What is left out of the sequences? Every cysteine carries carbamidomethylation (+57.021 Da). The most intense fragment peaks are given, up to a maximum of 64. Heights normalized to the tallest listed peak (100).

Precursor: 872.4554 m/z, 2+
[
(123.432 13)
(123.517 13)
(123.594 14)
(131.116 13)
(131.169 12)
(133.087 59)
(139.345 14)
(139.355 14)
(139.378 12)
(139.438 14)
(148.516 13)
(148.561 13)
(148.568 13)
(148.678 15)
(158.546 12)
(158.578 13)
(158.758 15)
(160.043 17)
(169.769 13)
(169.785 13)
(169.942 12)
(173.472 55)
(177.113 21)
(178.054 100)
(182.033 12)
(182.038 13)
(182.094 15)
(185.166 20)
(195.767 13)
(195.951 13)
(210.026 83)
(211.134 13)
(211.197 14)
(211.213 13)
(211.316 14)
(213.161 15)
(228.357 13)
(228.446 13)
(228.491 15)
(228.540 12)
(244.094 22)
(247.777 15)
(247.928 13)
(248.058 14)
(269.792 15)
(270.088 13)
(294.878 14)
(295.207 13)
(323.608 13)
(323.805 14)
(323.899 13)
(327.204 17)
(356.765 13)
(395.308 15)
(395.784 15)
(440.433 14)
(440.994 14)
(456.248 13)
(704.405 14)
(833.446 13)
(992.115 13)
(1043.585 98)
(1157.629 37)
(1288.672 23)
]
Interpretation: VLNEMNPIEAMELLK
Match probability: 99%
Runners-up: none
Modified residues: none
Formula: C76H130N18O24S2
Precursor error: +0.9 ppm
Bond coverage: 7 of 14
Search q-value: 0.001
Protein match: Transcription termination factor Rho (rho, Q1PUV0)
Position in protein: 418-432
Organism: Kuenenia stuttgartiensis
Observed mass: 1742.896 Da
Residues the ladder does not order: V1-L2, P7-I8, A10-K15
Annotation:
mz,ion
185.17,a2
213.16,b2
327.20,b3
456.25,b4
704.41,y6
833.45,y7
1043.59,y9
1157.63,y10
1288.67,y11

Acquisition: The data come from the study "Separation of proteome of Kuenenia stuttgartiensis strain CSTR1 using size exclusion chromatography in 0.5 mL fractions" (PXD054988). Sample origin: Candidatus Kuenenia stuttgartensis. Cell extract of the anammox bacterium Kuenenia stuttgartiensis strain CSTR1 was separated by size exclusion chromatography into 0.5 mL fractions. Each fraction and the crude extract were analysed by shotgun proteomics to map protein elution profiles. The sample: run type: fraction series; strain: CSTR1; material: cell extract; extract: size exclusion fraction F17 (0.5 mL); fraction: F17. The digest was prepared with trypsin. Setup: Orbitrap Fusion, HCD.